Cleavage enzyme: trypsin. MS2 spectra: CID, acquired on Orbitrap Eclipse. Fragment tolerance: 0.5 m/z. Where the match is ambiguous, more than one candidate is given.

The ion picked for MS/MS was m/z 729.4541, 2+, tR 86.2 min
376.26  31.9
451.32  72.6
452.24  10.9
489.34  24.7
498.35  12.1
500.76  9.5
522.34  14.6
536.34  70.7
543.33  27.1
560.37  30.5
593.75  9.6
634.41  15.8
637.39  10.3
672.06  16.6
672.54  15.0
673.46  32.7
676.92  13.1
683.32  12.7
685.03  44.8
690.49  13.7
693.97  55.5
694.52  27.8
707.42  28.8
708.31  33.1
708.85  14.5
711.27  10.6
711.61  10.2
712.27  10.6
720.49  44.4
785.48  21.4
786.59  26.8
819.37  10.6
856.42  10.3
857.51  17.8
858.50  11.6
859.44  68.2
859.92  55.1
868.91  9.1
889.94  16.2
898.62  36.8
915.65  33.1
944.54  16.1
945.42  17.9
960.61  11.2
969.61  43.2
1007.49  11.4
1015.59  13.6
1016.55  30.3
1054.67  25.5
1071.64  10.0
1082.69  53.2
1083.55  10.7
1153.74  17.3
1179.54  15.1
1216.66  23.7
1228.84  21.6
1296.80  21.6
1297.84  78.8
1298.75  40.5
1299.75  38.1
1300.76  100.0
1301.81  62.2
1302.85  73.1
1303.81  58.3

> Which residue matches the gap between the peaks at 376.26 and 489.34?
gap=113.08; residue=leucine or isoleucine (L/I); residue mass=113.08

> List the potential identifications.
- [TMTpro]-ALALLERPVTA: near certain, 99%

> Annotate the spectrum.
b1 376.26, b2 489.34, b7^2 536.34, y5 543.33, b3 560.37, b9^2 634.41, y6 672.54, b4 673.46, b10^2 685.03, p-18^2 720.49, y7 785.48, b5 786.59, y8 898.62, b6 915.65, y9 969.61, b7-17 1054.67, b7 1071.64, y10 1082.69, y10 13C 1083.55

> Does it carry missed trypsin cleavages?
None.

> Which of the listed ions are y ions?
y5, y6, y7, y8, y9 and y10.

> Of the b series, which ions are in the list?
b1, b2, b3, b4, b5, b6, b7, b9 and b10.

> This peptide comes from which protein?
tRNA dimethylallyltransferase (miaA, A0A291QHE3), residues 302 to 312.